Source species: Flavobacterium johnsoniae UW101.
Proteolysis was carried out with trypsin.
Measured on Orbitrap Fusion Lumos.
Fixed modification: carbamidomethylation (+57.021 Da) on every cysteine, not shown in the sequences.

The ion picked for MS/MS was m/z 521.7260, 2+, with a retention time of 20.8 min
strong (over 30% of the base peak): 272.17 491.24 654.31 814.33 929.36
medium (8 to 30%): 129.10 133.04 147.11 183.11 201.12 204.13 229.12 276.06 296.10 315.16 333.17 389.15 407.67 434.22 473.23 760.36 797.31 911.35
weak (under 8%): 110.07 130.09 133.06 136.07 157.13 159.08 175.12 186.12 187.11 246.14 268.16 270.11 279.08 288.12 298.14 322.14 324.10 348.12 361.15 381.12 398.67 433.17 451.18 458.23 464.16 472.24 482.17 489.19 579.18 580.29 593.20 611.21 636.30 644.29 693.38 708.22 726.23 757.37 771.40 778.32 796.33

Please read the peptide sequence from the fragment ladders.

A precursor at m/z 521.7260 with charge 2+ means a neutral mass of 1041.437 Da.

y-ion series, C-terminus onward, starting at 19.018 (water plus a proton):
y1 147.11: +128.09 = K
y2 204.13: +57.02 = G
y3 333.17: +129.04 = E
y4 434.22: +101.05 = T
y5 491.24: +57.02 = G
y6 654.31: +163.07 = Y
y7 814.33: +160.02 = C(+57.02)
y8 929.36: +115.03 = D
Gap between the last y ion and the whole peptide (MH+): 113.08 = L/I

For the b series, read from the N-terminus and start from a proton (1.007):
b2 229.12: +228.11 = a mass that would fit D + L/I, or E + V, or M + P
b3 389.15: +160.03 = C(+57.02)

The match is the peptide IDCYGTEGK. Its calculated mass is 1041.444 Da. Note that the steps do not separate L from I.

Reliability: 99%
Fragment assignments:
929.36,y8
814.33,y7
491.24,y5
654.31,y6
201.12,a2
229.12,b2
204.13,y2
133.04,Imm-C(cam)
129.10,y1-H2O
296.10,internal-CY-CO
434.22,y4
276.06,internal-DC
315.16,y3-H2O
911.35,y8-H2O
333.17,y3
473.23,y5-H2O
389.15,b3
147.11,y1
407.67,y7^2
797.31,y7-NH3
136.07,Imm-Y
796.33,y7-H2O
324.10,internal-CY
186.12,y2-H2O
636.30,y6-H2O
187.11,y2-NH3
130.09,y1-NH3
398.67,y7-H2O^2
361.15,a3
381.12,internal-CYG
322.14,internal-YGT
159.08,internal-GT
451.18,internal-YGTE
288.12,internal-GTE
270.11,internal-GTE-H2O
482.17,internal-CYGT